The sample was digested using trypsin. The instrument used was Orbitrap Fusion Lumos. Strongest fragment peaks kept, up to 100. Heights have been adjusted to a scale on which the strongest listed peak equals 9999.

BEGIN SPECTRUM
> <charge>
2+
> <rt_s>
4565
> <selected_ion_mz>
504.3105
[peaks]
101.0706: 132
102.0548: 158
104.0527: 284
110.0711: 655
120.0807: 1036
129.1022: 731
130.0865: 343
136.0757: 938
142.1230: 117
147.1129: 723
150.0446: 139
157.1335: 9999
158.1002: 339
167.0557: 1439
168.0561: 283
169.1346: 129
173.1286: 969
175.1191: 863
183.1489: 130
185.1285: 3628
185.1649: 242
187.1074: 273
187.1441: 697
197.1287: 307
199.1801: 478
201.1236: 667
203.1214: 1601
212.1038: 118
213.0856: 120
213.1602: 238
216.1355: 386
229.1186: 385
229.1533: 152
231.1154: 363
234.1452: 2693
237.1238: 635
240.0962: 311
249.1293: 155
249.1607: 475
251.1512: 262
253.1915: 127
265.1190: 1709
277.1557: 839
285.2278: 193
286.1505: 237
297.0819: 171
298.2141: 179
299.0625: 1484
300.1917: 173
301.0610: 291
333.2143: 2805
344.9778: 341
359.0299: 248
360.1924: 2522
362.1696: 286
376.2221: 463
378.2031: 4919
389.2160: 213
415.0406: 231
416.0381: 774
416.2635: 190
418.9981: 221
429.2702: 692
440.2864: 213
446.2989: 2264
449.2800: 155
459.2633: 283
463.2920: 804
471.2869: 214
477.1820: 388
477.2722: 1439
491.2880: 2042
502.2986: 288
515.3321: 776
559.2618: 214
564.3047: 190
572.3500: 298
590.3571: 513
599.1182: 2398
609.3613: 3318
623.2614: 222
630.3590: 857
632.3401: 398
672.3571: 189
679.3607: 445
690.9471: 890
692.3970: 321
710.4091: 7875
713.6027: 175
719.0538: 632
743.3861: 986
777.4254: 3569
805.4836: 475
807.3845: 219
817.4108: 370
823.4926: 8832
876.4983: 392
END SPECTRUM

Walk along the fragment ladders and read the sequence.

Precursor m/z = 504.3105, charge = 2+, neutral mass = 1006.606 Da.

We read the y series from the C-terminus, starting from water plus a proton (19.018):
y1 147.1129: +128.0951 = K
y2 234.1452: +87.0323 = S
y3 333.2143: +99.0691 = V
y4 446.2989: +113.0846 = L/I
y5 609.3613: +163.0624 = Y
y6 710.4091: +101.0478 = T
y7 823.4926: +113.0835 = L/I
Beyond the last y ion, up to the whole peptide (MH+): 184.12 = a gap consistent with A + L/I

b-ion ladder, read starting at the N-terminus, from a single proton (1.007):
b2 185.1285: +184.1212 = a gap consistent with A + L/I
b3 298.2141: +113.0856 = L/I

That gives <gap 184.1212>LTYLVSK; these steps do not settle the rest. Each L may be isoleucine.

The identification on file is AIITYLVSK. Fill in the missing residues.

The gap of 184.1212 is AI, calculated 184.121.
Its calculated mass is 1006.606 Da, and the precursor gives 1006.606.

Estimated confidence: 99%
Assignments: 129.1022 y1-H2O, 130.0865 y1-NH3, 136.0757 imm Y, 147.1129 y1, 157.1335 a2, 185.1285 b2, 185.1649 int(LV-CO), 187.1074 int(VS), 213.1602 int(LV), 216.1355 y2-H2O, 234.1452 y2, 237.1238 int(TY-CO), 249.1607 int(YL-CO), 265.1190 int(TY), 277.1557 int(YL), 298.2141 b3, 300.1917 int(LVS), 333.2143 y3, 360.1924 int(ITY-H2O), 376.2221 int(YLV), 378.2031 int(ITY), 429.2702 y4-NH3, 446.2989 y4, 477.2722 int(TYLV), 491.2880 int(IITY), 609.3613 y5, 692.3970 y6-H2O, 710.4091 y6, 805.4836 y7-H2O, 823.4926 y7